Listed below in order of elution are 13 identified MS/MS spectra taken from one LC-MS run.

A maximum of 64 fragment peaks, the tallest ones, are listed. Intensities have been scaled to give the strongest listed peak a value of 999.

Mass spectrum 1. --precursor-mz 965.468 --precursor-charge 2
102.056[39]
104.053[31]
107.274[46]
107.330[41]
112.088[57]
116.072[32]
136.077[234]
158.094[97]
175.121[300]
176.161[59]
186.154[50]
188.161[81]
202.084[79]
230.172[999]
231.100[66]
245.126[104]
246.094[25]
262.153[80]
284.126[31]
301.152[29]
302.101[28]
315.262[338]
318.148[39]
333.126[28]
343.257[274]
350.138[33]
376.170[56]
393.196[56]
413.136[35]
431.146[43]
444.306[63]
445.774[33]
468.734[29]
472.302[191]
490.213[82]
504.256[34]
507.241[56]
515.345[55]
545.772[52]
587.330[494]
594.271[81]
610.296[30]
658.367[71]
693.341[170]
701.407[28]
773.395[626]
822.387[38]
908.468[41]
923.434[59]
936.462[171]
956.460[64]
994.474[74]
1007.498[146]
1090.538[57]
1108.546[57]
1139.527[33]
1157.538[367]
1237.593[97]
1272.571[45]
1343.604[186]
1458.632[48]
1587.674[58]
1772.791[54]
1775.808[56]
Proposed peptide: (tmt)-IEDADYATEVSNMSR
Conf.: 99%
Formula: C77[13C]4H129N20[15N]O31S
Backbone bonds with an ion: 14 of 14
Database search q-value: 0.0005
Precursor neutral mass: 1928.921 Da
Peak identities: imm. E = 102.056; imm. M = 104.053; imm. R-17 = 112.088; imm. Y = 136.077; y(1)-17 = 158.094; y(1) = 175.121; int. SN = 202.084; intact tag = 230.172; int. TE = 231.100; y(2)-17 = 245.126; int. NM = 246.094; y(2) = 262.153; int. VSN = 301.152; int. DAD = 302.101; a(1) = 315.262; int. SNM = 333.126; b(1) = 343.257; int. ADY = 350.138; y(3)-17 = 376.170; y(3) = 393.196; int. EDAD = 431.146; a(2) = 444.306; b(2) = 472.302; y(4)-17 = 490.213; y(4) = 507.241; b(3) = 587.330; y(5) = 594.271; b(4) = 658.367; y(6) = 693.341; b(5) = 773.395; y(7) = 822.387; a(6) = 908.468; y(8) = 923.434; b(6) = 936.462; prec-18(2+) = 956.460; y(9) = 994.474; b(7) = 1007.498; b(8)-18 = 1090.538; b(8) = 1108.546; y(10)-18 = 1139.527; y(10) = 1157.538; b(9) = 1237.593; y(11) = 1272.571; y(12) = 1343.604; y(13) = 1458.632; y(14) = 1587.674

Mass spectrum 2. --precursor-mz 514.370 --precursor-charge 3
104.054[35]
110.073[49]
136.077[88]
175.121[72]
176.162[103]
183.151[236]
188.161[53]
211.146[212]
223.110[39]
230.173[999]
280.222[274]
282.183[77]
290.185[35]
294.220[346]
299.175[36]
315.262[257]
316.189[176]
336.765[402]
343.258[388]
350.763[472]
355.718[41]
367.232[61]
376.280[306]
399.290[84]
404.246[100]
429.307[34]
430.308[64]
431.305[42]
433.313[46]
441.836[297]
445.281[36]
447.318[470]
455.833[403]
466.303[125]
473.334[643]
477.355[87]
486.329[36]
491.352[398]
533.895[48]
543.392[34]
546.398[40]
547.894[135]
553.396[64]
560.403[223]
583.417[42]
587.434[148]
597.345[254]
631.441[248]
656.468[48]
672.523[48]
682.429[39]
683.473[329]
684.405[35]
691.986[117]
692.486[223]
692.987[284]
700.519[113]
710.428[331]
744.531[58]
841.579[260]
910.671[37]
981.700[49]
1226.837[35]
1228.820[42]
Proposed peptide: (tmt)-K(tmt)LPLAIAK(tmt)
Conf.: 99%
Formula: C65[13C]12H136N13[15N]3O15
Backbone bonds with an ion: 7 of 7
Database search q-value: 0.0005
Precursor neutral mass: 1540.088 Da
Peak identities: intact tag = 230.173; int. PLA = 282.183; b(1)(2+) = 294.220; b(2)(2+) = 350.763; y(1) = 376.280; b(3)(2+) = 399.290; y(2)-18 = 429.307; y(2) = 447.318; b(4)(2+) = 455.833; b(5)(2+) = 491.352; b(6)(2+) = 547.894; y(3) = 560.403; b(7)(2+) = 583.417; b(1) = 587.434; y(4) = 631.441; a(2) = 672.523; b(2) = 700.519; y(5) = 744.531; y(6) = 841.579; b(5) = 981.700

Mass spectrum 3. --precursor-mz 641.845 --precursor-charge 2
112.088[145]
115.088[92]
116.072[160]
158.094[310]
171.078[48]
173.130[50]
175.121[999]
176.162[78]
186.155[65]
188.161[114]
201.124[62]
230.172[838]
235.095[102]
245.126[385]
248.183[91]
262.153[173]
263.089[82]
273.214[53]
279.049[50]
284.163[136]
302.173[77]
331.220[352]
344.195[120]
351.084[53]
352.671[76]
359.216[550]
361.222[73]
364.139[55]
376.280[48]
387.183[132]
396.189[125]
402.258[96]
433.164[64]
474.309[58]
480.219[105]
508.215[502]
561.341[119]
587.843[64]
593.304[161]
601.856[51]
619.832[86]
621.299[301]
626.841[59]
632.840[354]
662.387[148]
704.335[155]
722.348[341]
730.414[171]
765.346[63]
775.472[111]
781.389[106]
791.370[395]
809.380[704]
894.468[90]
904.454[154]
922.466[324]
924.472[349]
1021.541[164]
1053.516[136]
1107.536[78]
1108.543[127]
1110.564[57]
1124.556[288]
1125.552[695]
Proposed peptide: [+229.1629]-EC[+45.9877]ITSLVSR
Conf.: 90%
Precursor neutral mass: 1281.675 Da
Peak identities: imm. R-17 = 112.088; y(1)-17 = 158.094; int. SL-28 = 173.130; y(1) = 175.121; int. SL = 201.124; intact tag = 230.172; int. C[+45.9877]I-28 = 235.095; y(2)-17 = 245.126; y(2) = 262.153; int. C[+45.9877]I = 263.089; int. ITS-18 = 284.163; int. ITS = 302.173; a(1) = 331.220; y(3)-17 = 344.195; b(1) = 359.216; y(3) = 361.222; int. C[+45.9877]IT = 364.139; y(4) = 474.309; a(2) = 480.219; b(2) = 508.215; y(5) = 561.341; a(3) = 593.304; b(3) = 621.299; prec-18(2+) = 632.840; y(6) = 662.387; b(4)-18 = 704.335; b(4) = 722.348; y(7) = 775.472; a(5) = 781.389; b(5)-18 = 791.370; b(5) = 809.380; a(6) = 894.468; b(6)-18 = 904.454; b(6) = 922.466; y(8) = 924.472; b(7) = 1021.541

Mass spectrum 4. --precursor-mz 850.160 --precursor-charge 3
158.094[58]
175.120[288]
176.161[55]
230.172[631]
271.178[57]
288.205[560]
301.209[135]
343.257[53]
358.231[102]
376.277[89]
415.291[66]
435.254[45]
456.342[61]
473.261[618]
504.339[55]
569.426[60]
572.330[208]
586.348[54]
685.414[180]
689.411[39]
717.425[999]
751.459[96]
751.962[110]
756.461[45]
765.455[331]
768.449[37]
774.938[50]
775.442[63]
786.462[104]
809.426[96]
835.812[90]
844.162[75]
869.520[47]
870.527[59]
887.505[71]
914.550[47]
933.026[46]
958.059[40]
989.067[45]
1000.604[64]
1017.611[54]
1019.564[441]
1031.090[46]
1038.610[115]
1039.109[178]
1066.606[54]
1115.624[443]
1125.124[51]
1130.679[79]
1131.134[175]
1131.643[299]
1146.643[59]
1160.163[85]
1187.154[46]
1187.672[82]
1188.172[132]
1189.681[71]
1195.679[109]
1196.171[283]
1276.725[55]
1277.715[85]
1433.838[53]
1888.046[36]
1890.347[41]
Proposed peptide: (tmt)-AGDVLTTLDGK(tmt)PISSFAELR
Conf.: 99%
Formula: C108[13C]8H192N26[15N]2O35
Backbone bonds with an ion: 15 of 19
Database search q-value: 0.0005
Precursor neutral mass: 2547.458 Da
Peak identities: y(1)-17 = 158.094; y(1) = 175.120; intact tag = 230.172; y(2)-17 = 271.178; y(2) = 288.205; b(1) = 301.209; b(2) = 358.231; int. GK(tmt) = 415.291; b(3) = 473.261; b(4) = 572.330; b(5) = 685.414; y(11)(2+) = 717.425; b(11)-18(2+) = 756.461; b(11)(2+) = 765.455; b(6)-18 = 768.449; y(12)(2+) = 774.938; y(12)(2+) isotope = 775.442; b(6) = 786.462; y(7) = 809.426; prec-18(3+) = 844.162; b(13)(2+) = 870.527; b(7) = 887.505; y(16)(2+) = 989.067; b(8) = 1000.604; y(9) = 1019.564; b(16)(2+) = 1031.090; y(17)(2+) = 1038.610; y(17)(2+) isotope = 1039.109; b(17)(2+) = 1066.606; b(9) = 1115.624; b(18)(2+) = 1131.134; b(18)(2+) isotope = 1131.643; b(19)(2+) = 1187.672; b(19)(2+) isotope = 1188.172; y(11) = 1433.838

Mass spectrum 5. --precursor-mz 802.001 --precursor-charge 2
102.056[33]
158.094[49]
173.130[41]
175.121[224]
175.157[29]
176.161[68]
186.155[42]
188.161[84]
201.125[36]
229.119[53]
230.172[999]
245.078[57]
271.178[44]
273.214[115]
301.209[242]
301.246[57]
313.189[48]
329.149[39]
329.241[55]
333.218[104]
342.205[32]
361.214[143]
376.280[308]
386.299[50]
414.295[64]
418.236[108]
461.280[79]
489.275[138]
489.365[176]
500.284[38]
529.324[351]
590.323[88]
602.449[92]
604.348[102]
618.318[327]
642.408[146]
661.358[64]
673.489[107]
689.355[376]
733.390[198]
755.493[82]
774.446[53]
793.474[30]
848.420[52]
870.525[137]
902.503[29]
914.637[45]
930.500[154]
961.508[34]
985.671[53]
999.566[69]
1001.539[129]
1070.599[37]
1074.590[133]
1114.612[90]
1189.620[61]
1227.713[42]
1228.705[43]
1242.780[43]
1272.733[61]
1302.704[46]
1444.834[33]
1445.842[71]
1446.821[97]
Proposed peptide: (tmt)-MGAEAIQALLK(tmt)
Conf.: 99%
Formula: C66[13C]8H129N15[15N]2O19S
Backbone bonds with an ion: 9 of 10
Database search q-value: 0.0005
Precursor neutral mass: 1601.987 Da
Peak identities: imm. E = 102.056; intact tag = 230.172; int. AIQ = 313.189; int. GAEA = 329.149; a(1) = 333.218; b(1) = 361.214; y(1) = 376.280; b(2) = 418.236; a(3) = 461.280; b(3) = 489.275; y(2) = 489.365; a(4) = 590.323; y(3) = 602.449; b(4) = 618.318; a(5) = 661.358; y(4) = 673.489; b(5) = 689.355; prec-17(2+) = 793.474; a(7) = 902.503; y(6) = 914.637; b(7) = 930.500; y(7) = 985.671; b(8) = 1001.539; b(10) = 1227.713; y(10) = 1242.780
Further peaks fit a co-eluting peptide: (tmt)-AIDLIDEAASSIR, charge 2, m/z 801.95; its peaks: y(1) = 175.121; b(2) = 414.295; b(3) = 529.324; y(6) = 604.348; b(4) = 642.408; y(7) = 733.390; b(5) = 755.493; y(8) = 848.420; b(6) = 870.525; y(9) = 961.508; b(7) = 999.566; b(8) = 1070.599; y(10) = 1074.590; y(11) = 1189.620; y(12) = 1302.704

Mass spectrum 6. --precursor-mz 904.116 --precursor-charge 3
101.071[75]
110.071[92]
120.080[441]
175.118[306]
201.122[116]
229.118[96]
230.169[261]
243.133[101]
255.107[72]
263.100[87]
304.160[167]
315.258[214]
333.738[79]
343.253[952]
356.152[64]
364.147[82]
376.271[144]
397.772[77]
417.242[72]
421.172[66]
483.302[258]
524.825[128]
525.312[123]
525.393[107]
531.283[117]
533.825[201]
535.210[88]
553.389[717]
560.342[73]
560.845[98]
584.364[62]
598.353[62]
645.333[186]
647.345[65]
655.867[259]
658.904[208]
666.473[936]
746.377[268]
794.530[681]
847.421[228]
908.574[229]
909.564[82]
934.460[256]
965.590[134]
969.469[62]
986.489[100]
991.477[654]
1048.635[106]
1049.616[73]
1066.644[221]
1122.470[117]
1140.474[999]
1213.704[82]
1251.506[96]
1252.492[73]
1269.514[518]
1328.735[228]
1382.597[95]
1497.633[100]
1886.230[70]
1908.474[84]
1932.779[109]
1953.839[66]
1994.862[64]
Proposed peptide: [+229.1629]-IPLLQNGTFDLEC[+45.9877]GSTTNNLER
Conf.: 90%
Precursor neutral mass: 2709.326 Da
Peak identities: imm. Q = 101.071; imm. F = 120.080; y(1) = 175.118; int. DL-28 = 201.122; int. DL = 229.118; intact tag = 230.169; int. LE = 243.133; int. FD = 263.100; y(2) = 304.160; a(1) = 315.258; b(1) = 343.253; int. TFD = 364.147; y(3) = 417.242; int. GTFD = 421.172; a(3) = 525.393; y(4) = 531.283; b(3) = 553.389; y(5) = 645.333; b(4) = 666.473; y(6) = 746.377; b(5) = 794.530; y(7) = 847.421; b(6) = 908.574; y(8) = 934.460; b(7) = 965.590; y(9) = 991.477; b(8)-18 = 1048.635; b(8)-17 = 1049.616; b(8) = 1066.644; y(10)-18 = 1122.470; y(10) = 1140.474; b(9) = 1213.704; y(11)-18 = 1251.506; y(11)-17 = 1252.492; y(11) = 1269.514; b(10) = 1328.735; y(12) = 1382.597; y(13) = 1497.633

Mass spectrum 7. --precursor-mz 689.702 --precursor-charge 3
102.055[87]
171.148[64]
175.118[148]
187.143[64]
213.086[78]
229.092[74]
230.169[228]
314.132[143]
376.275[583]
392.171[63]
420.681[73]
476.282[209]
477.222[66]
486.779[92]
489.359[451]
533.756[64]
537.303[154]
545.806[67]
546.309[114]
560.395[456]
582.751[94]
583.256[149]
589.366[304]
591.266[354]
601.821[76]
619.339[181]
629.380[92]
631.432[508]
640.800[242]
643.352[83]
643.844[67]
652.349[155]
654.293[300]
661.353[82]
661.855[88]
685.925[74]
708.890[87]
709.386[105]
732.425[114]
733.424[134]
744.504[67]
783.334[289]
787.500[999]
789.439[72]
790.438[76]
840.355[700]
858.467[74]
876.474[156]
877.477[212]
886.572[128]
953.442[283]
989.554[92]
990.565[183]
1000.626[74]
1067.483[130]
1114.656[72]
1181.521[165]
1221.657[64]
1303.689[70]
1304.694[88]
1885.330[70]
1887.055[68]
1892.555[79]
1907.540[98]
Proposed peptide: [+229.1629]-FC[+45.9877]GAEGLNNVVVLSTLR
Conf.: 90%
Precursor neutral mass: 2066.084 Da
Peak identities: imm. E = 102.055; y(1) = 175.118; intact tag = 230.169; y(4) = 476.282; b(3) = 583.256; y(5) = 589.366; b(4) = 654.293; b(5) = 783.334; y(7) = 787.500; b(6) = 840.355; y(8) = 886.572; b(7) = 953.442; b(8) = 1067.483; y(10) = 1114.656; b(9) = 1181.521
Further peaks fit a co-eluting peptide: (tmt)-FNQIGSLTETLAAIK(tmt), charge 3, m/z 688.74; its peaks: y(1) = 376.275; y(2) = 489.359; y(3) = 560.395; b(3) = 619.339; y(4) = 631.432; b(4) = 732.425; b(5) = 789.439; b(6) = 876.474; b(7) = 989.554

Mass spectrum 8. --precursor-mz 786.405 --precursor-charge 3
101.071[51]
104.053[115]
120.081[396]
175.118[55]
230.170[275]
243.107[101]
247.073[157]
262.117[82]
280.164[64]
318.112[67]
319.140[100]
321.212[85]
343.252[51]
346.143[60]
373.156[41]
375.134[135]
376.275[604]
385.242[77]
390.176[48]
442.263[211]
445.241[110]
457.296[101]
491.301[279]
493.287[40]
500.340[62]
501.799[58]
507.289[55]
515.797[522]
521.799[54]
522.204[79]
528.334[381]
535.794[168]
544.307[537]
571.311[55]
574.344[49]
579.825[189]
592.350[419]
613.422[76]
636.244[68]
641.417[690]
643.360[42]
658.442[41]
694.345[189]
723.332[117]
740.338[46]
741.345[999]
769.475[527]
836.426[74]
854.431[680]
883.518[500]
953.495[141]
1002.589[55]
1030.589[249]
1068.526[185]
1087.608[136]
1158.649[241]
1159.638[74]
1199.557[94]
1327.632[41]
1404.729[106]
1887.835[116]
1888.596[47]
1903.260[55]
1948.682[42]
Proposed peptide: [+229.1629]-LNAIQNFGAMDVLC[+45.9877]TDK[+229.1629]
Conf.: 90%
Precursor neutral mass: 2356.193 Da
Peak identities: imm. Q = 101.071; imm. M = 104.053; imm. F = 120.081; intact tag = 230.170; int. QN = 243.107; int. MD = 247.073; int. NF = 262.117; int. AMD = 318.112; int. NFG = 319.140; b(1) = 343.252; int. MDV = 346.143; int. GAMD = 375.134; y(1) = 376.275; int. QNF = 390.176; b(2) = 457.296; y(2) = 491.301; a(3) = 500.340; b(3) = 528.334; y(3)-18 = 574.344; y(3) = 592.350; a(4) = 613.422; b(4) = 641.417; y(4)-18 = 723.332; y(4) = 741.345; b(5) = 769.475; y(5)-18 = 836.426; y(5) = 854.431; b(6) = 883.518; y(6) = 953.495; a(7) = 1002.589; b(7) = 1030.589; y(7) = 1068.526; b(8) = 1087.608; b(9) = 1158.649; y(8) = 1199.557; y(10) = 1327.632

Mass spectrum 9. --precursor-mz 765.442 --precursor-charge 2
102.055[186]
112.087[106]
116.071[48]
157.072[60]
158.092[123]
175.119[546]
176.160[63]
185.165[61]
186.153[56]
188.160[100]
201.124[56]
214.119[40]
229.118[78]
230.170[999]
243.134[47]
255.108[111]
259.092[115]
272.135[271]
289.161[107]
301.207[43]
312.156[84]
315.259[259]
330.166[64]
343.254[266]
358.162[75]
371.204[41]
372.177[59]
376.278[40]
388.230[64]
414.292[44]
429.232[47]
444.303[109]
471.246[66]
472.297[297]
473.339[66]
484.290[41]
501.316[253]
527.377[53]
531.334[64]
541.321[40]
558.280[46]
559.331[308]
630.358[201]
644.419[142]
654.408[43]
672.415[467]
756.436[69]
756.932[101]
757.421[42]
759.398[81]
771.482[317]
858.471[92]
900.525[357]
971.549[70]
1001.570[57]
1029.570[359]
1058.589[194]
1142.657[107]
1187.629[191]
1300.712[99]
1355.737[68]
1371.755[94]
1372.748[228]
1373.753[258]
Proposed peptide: (tmt)-LESLVEELVNR
Conf.: 99%
Formula: C64[13C]4H117N16[15N]O22
Backbone bonds with an ion: 10 of 10
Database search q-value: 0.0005
Precursor neutral mass: 1528.869 Da
Peak identities: imm. E = 102.055; imm. R-17 = 112.087; y(1)-17 = 158.092; y(1) = 175.119; int. SL = 201.124; int. VN = 214.119; int. VE = 229.118; intact tag = 230.170; int. EL = 243.134; int. EE = 259.092; y(2)-17 = 272.135; y(2) = 289.161; int. ESL-18 = 312.156; a(1) = 315.259; int. ESL = 330.166; b(1) = 343.254; int. VEE = 358.162; y(3)-17 = 371.204; int. EEL = 372.177; y(3) = 388.230; int. ESLV = 429.232; a(2) = 444.303; int. LVEE = 471.246; b(2) = 472.297; y(4)-17 = 484.290; y(4) = 501.316; a(3) = 531.334; b(3)-18 = 541.321; b(3) = 559.331; y(5) = 630.358; a(4) = 644.419; b(4)-18 = 654.408; b(4) = 672.415; prec-18(2+) = 756.436; prec-17(2+) = 756.932; y(6) = 759.398; b(5) = 771.482; y(7) = 858.471; b(6) = 900.525; y(8) = 971.549; a(7) = 1001.570; b(7) = 1029.570; y(9) = 1058.589; b(8) = 1142.657; y(10) = 1187.629

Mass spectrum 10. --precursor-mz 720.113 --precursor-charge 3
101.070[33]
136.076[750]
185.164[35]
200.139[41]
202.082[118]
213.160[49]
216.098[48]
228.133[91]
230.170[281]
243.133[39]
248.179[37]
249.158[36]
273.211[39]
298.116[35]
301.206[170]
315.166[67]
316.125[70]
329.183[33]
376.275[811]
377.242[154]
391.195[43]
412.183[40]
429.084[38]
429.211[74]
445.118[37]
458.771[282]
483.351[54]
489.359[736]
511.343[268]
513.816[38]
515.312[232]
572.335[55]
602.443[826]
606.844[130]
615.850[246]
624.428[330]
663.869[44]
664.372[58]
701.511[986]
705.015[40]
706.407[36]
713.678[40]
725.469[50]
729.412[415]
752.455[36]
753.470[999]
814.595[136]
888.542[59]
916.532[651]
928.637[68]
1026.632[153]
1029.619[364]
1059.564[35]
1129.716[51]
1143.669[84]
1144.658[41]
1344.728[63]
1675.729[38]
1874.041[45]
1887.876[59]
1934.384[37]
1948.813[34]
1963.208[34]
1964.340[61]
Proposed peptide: (tmt)-APIIEYLNSNIVLLK(tmt)
Conf.: 90%
Formula: C96[13C]8H174N20[15N]2O26
Backbone bonds with an ion: 13 of 14
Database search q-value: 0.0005
Precursor neutral mass: 2157.317 Da
Peak identities: imm. Y = 136.076; int. IV-28 = 185.164; int. LN-28 = 200.139; int. NS = 202.082; int. IV = 213.160; int. LN = 228.133; intact tag = 230.170; int. IE = 243.133; a(1) = 273.211; int. NSN-18 = 298.116; b(1) = 301.206; int. LNS = 315.166; int. NSN = 316.125; y(1) = 376.275; int. YLN = 391.195; int. LNSN = 429.211; a(3) = 483.351; y(2) = 489.359; b(3) = 511.343; y(3) = 602.443; b(4) = 624.428; y(4) = 701.511; b(5) = 753.470; y(5) = 814.595; a(6) = 888.542; b(6) = 916.532; y(6) = 928.637; b(7) = 1029.619; y(8) = 1129.716; b(8) = 1143.669; b(10) = 1344.728

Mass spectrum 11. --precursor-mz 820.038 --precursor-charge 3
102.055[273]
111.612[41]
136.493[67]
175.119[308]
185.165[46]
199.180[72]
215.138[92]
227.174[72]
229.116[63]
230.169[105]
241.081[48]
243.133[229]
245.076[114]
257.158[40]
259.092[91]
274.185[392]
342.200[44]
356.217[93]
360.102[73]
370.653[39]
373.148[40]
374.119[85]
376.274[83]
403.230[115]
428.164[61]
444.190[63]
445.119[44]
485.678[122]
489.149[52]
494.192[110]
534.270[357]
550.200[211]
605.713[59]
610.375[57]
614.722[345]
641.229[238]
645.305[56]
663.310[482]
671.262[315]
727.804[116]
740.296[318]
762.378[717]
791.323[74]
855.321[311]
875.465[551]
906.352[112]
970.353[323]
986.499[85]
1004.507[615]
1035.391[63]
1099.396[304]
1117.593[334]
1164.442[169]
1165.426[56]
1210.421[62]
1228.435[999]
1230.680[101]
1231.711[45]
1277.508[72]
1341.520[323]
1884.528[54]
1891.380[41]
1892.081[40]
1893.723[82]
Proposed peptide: [+229.1629]-C[+45.9877]DM[+15.9949]VDDEELLELVEMEVR
Conf.: 90%
Precursor neutral mass: 2457.092 Da
Peak identities: imm. E = 102.055; y(1) = 175.119; int. LL-28 = 199.180; int. EL-28 = 215.138; int. LL = 227.174; int. VE = 229.116; intact tag = 230.169; int. EE-18 = 241.081; int. EL = 243.133; int. DE = 245.076; y(2)-17 = 257.158; int. EE = 259.092; y(2) = 274.185; int. ELV = 342.200; int. ELL = 356.217; int. DDE = 360.102; int. DEE = 374.119; y(3) = 403.230; int. DDEE = 489.149; b(2) = 494.192; y(4) = 534.270; b(3) = 641.229; y(5)-18 = 645.305; y(5) = 663.310; b(4) = 740.296; y(6) = 762.378; b(5)-64 = 791.323; b(5) = 855.321; y(7) = 875.465; b(6)-64 = 906.352; b(6) = 970.353; y(8)-18 = 986.499; y(8) = 1004.507; b(7)-64 = 1035.391; b(7) = 1099.396; y(9) = 1117.593; b(8)-64 = 1164.442; b(8)-18 = 1210.421; b(8) = 1228.435; y(10) = 1230.680; b(9) = 1341.520

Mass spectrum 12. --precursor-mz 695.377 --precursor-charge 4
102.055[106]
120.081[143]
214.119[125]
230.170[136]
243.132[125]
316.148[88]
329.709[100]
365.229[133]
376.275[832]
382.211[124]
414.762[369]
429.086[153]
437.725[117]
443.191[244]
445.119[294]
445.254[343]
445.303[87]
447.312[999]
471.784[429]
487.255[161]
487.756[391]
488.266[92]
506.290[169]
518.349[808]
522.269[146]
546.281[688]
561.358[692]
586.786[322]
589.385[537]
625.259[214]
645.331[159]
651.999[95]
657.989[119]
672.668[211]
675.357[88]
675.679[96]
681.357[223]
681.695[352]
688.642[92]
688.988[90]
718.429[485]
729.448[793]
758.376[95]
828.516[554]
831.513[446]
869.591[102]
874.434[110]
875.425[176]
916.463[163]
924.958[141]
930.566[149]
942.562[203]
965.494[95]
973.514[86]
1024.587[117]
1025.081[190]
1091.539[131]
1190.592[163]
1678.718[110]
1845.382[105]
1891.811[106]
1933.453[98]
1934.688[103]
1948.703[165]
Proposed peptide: [+229.1629]-FALPAVNC[+45.9877]VGTDSINAVLEAAAK[+229.1629]
Conf.: 90%
Precursor neutral mass: 2777.479 Da
Peak identities: imm. E = 102.055; imm. F = 120.081; int. VN = 214.119; intact tag = 230.170; int. LE = 243.132; int. DSI = 316.148; y(1) = 376.275; int. PAVN = 382.211; y(2) = 447.312; y(3) = 518.349; b(3) = 561.358; y(4) = 589.385; y(5) = 718.429; b(5) = 729.448; b(6) = 828.516; y(6) = 831.513; b(7) = 942.562

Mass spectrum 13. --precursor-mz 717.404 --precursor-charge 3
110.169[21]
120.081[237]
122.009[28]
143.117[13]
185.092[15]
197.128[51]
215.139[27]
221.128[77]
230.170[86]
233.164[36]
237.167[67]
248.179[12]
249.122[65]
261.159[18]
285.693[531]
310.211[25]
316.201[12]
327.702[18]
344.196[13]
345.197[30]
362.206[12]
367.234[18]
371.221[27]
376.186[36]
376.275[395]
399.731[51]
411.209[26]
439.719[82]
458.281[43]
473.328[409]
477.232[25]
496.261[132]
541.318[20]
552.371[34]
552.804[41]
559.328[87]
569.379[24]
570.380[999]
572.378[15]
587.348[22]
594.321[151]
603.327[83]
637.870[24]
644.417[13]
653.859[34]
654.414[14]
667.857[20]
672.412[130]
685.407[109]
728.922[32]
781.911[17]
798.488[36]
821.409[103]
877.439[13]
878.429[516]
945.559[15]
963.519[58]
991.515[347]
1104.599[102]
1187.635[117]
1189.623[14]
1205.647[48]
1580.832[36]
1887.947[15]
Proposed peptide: [+229.1629]-DLTLC[+45.9877]GLLTFLDPPK[+229.1629]
Conf.: 90%
Precursor neutral mass: 2149.190 Da
Peak identities: imm. F = 120.081; int. LT-18 = 197.128; int. LT = 215.139; int. TF-28 = 221.128; intact tag = 230.170; int. FL-28 = 233.164; y(2)(2+) = 237.167; int. TF = 249.122; int. FL = 261.159; y(3)(2+) = 285.693; int. LTF-18 = 344.196; b(1) = 345.197; int. LTF = 362.206; int. FLD = 376.186; y(1) = 376.275; b(2) = 458.281; y(2) = 473.328; int. TFLD = 477.232; b(3)-18 = 541.318; y(3)-18 = 552.371; b(3) = 559.328; y(3) = 570.380; a(4) = 644.417; b(4) = 672.412; y(4) = 685.407; y(5) = 798.488; b(5) = 821.409; b(6) = 878.429; y(6) = 945.559; a(7) = 963.519; b(7) = 991.515; b(8) = 1104.599; b(9)-18 = 1187.635; b(9) = 1205.647; b(12) = 1580.832

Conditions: A single TMT-labelled proteomics run of an Erwinia sample, apparently testing acquisition settings (Top10 HCD, isolation width 2, stepped collision energy 45, 60 min gradient). Protein digestion was performed with trypsin. Fragmentation technique: HCD.